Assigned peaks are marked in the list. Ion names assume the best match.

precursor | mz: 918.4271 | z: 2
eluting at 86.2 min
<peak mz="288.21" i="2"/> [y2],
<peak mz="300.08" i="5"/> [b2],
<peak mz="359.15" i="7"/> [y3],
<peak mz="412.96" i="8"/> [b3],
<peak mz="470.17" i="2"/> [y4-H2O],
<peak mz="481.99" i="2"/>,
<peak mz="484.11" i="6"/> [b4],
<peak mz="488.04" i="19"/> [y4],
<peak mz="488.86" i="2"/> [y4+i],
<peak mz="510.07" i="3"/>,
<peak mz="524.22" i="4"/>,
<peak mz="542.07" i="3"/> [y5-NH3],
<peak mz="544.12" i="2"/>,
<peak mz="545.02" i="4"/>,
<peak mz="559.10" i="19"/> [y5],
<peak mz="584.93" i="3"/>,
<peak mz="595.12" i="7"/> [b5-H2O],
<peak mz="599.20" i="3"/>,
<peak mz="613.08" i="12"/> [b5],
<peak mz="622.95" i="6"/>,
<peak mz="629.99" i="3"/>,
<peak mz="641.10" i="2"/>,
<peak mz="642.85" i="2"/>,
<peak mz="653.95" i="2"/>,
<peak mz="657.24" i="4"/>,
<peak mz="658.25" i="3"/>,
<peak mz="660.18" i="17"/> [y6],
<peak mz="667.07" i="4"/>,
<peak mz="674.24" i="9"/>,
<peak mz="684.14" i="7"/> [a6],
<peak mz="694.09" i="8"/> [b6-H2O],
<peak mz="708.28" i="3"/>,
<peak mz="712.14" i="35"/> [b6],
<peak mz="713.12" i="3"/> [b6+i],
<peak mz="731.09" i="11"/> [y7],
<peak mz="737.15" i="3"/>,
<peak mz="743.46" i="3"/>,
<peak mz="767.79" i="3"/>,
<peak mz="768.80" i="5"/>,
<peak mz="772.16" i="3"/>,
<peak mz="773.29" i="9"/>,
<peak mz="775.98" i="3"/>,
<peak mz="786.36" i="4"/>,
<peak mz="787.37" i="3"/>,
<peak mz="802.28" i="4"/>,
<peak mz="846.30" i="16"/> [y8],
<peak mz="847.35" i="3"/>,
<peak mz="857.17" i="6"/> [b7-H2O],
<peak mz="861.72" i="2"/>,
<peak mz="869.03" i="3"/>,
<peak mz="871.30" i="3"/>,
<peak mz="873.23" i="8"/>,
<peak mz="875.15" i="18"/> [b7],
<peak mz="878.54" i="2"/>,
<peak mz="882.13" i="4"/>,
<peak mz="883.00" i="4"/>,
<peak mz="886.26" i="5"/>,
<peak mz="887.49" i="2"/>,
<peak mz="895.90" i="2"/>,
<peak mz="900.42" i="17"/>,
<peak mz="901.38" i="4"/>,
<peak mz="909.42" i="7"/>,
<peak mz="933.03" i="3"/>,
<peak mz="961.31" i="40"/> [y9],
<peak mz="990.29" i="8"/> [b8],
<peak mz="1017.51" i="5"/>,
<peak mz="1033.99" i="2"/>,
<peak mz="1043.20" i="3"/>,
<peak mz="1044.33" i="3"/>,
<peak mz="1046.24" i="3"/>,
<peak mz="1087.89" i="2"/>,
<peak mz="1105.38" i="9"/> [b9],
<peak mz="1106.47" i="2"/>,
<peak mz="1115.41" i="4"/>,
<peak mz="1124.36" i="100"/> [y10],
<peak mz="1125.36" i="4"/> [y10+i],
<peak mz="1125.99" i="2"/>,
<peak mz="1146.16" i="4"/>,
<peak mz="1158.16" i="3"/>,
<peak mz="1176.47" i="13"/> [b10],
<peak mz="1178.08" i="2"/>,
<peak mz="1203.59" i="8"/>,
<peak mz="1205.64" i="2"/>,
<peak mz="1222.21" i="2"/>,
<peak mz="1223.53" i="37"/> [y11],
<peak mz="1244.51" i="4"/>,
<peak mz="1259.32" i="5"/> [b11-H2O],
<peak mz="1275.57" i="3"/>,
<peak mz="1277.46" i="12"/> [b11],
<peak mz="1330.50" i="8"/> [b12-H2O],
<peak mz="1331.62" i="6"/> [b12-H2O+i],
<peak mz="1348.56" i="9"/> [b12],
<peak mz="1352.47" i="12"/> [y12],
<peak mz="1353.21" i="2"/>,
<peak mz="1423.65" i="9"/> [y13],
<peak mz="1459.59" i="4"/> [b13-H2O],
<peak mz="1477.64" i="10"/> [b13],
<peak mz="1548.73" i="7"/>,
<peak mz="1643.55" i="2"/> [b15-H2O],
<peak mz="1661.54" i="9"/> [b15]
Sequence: AC(+125.05)IAEVYDDATAEAIR
Estimated probability: 99%
Competing matches: none
Modified residues: N-ethylmaleimide on C2; Formula: C78H122N20O29S; Precursor error: -0.6 ppm; Intensity explained: 69%; Backbone bonds with an ion: 14 of 15; Observed mass: 1834.840 Da

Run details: Enzyme: trypsin. MS2 spectra: CID, acquired on Orbitrap Fusion Lumos. Fragment tolerance: 0.5 m/z.